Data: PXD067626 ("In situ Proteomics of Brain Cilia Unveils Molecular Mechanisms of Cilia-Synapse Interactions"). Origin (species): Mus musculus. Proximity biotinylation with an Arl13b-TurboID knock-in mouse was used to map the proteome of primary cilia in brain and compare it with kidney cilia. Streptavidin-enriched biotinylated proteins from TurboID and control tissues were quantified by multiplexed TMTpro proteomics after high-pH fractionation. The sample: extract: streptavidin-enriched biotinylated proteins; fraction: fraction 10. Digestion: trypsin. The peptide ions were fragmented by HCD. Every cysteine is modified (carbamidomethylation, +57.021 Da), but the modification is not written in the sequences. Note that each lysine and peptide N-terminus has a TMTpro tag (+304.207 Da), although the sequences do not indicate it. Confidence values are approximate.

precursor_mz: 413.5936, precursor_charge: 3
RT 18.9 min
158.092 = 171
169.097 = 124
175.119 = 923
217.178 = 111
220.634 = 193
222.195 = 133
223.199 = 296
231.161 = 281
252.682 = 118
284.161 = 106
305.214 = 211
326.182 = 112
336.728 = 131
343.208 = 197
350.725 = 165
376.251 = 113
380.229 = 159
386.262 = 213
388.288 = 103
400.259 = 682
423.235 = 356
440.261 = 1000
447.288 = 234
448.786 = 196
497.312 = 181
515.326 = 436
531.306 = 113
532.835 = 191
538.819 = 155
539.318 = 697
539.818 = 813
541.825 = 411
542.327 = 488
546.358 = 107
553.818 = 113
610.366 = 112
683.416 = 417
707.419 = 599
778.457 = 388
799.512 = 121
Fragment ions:
m/z 158.09: y1-17
m/z 169.10: int. AP
m/z 175.12: y1
m/z 220.63: y4(2+)
m/z 231.16: b1(2+)
m/z 305.21: intact tag
m/z 326.18: y3-17
m/z 343.21: y3
m/z 350.73: b4(2+)
m/z 400.26: b5(2+)
m/z 423.24: y4-17
m/z 440.26: y4
m/z 448.79: b6(2+)
m/z 497.31: b7(2+)
m/z 515.33: b2-17
m/z 532.84: b8(2+)
m/z 610.37: y6
m/z 683.42: b4-17
m/z 707.42: y7
m/z 778.46: y8
m/z 799.51: b5
Candidates:
1. RAPAVPPAR: 99%
Calculated mass: 1237.7580 Da
Share of listed intensity explained: 60%
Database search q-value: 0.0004
From protein: Dynamin-1 (Dnm1, P39053)
Location: 784-792
Neutral mass: 1237.759 Da
Order taken from the database: none